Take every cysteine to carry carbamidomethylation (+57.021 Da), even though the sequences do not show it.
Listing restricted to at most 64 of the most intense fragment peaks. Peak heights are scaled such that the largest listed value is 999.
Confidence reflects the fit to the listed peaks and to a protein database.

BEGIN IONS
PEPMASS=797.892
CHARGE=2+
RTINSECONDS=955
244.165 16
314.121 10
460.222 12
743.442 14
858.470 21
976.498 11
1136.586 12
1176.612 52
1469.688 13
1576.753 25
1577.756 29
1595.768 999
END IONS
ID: KDTDNYNQTALSPK (confidence 60%)
Fragment matches:
858.470	y8+
244.165	y2+

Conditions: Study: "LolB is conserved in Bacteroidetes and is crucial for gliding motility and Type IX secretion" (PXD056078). Species of origin: Flavobacterium johnsoniae. Digest: trypsin. Analysis was carried out on timsTOF Pro.